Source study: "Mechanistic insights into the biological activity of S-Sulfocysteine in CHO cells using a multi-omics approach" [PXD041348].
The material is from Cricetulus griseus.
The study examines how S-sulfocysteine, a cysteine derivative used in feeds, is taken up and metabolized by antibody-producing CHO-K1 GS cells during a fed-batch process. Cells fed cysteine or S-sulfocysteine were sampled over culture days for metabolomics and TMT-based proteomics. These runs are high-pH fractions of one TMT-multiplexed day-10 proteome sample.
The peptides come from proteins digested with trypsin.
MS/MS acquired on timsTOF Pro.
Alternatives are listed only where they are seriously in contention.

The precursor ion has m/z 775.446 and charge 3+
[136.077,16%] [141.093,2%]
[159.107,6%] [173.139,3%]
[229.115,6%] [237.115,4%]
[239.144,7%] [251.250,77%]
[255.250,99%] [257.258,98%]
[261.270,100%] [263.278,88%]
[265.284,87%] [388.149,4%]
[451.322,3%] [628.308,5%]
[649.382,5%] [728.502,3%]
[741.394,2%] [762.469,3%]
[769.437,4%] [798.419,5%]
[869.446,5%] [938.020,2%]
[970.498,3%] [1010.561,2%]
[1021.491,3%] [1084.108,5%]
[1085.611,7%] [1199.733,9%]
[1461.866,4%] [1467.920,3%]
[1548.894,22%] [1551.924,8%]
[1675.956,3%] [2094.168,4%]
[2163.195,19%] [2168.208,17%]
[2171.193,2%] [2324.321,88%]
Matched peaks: y(1) +K[+304.2071] = 451.322, y(5) = 1199.733, y(9) = 1675.956, b(4) = 649.382, b(5) +I = 762.469, prec-H2O+++ = 769.437, prec = 2324.321
Best hit: [+304.2071]-ASVSITFDNSDK[+304.2071]K[+304.2071] - 90%
Modified residues: a TMTpro tag on the N-terminus, a TMTpro tag on K12 and a TMTpro tag on K13; Chemical formula: C84[13C]21H173N19[15N]6O32; Theoretical neutral mass: 2323.3205 Da; Residues the ladder does not order: A1-S4, T6-D8, N9-K12